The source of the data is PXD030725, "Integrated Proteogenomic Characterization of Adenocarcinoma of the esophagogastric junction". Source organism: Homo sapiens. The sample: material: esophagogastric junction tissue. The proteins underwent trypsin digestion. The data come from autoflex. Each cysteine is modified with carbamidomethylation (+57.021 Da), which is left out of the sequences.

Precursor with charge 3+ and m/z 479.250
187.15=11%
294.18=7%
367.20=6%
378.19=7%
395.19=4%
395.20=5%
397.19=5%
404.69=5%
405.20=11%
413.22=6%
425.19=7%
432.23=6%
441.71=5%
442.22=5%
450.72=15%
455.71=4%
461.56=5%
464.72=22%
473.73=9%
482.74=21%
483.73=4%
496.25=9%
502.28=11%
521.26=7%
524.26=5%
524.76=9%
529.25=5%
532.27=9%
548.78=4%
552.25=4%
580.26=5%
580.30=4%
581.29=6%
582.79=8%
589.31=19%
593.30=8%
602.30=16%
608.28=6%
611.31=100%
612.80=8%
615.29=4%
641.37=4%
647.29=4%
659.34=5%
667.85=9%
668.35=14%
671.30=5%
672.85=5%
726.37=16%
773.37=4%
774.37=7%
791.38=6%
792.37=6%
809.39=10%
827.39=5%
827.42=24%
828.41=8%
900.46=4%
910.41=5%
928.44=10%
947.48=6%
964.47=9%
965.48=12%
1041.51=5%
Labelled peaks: 187.15: a2 | 294.18: y2 | 473.73: y8-H2O++ | 482.74: y8++ | 502.28: y4 | 532.27: y9++ | 582.79: y10++ | 589.31: y5 | 602.30: y11-H2O++ | 611.31: y11++ | 659.34: y12-NH3++ | 667.85: y12++ | 668.35: y12++ isotope | 726.37: y6 | 809.39: y7-H2O | 827.42: y7 | 964.47: y8
Top hit: TLGTVHTHSAHFK
How sure: 99%
Modifications: none
Observed mass: 1434.728 Da
Order not fixed by the main ion series: A10-H11, F12-K13